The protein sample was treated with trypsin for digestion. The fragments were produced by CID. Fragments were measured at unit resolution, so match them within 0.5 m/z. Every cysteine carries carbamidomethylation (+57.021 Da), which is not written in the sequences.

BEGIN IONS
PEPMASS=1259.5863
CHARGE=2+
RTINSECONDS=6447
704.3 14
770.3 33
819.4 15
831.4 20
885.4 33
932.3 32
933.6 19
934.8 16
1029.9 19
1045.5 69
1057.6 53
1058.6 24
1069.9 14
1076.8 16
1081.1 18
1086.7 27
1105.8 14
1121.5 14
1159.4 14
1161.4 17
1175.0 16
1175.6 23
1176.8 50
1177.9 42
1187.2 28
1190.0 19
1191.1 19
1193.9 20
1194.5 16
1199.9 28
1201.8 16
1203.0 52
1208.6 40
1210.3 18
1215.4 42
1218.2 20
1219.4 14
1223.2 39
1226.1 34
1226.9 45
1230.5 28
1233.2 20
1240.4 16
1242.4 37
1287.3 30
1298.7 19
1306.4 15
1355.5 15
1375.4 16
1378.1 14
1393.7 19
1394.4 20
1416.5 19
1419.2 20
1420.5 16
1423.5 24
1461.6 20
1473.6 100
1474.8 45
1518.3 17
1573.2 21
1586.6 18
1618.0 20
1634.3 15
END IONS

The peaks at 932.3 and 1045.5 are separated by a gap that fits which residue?
The gap equals 113.2 and corresponds to leucine or isoleucine (L/I), which has a residue mass of 113.1.

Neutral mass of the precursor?
2517.158 Da, where the mass equals 2 times (m/z − 1.00728).

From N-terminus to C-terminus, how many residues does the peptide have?
It contains 23 residues.

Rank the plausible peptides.
(+42.01)-ATMNPFDLLGDDEGDDPTQLLAK, probability 0.99

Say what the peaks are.
704.3 (b6); 770.3 (y7); 819.4 (b7); 885.4 (y8); 932.3 (b8); 1029.9 (y19^2); 1045.5 (b9); 1057.6 (y10); 1058.6 (y10 13C); 1203.0 (y22^2); 1416.5 (y13); 1461.6 (b13); 1473.6 (y14); 1474.8 (y14 13C); 1586.6 (y15)

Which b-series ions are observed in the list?
b6, b7, b8, b9 and b13.

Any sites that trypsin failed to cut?
No.

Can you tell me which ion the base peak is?
Assignment for m/z 1473.6: y14, i.e. the last 14 residues (GDDEGDDPTQLLAK), charge 1+.

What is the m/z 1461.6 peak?
m/z 1461.6 is b13: the first 13 residues (ATMNPFDLLGDDE), charge 1+.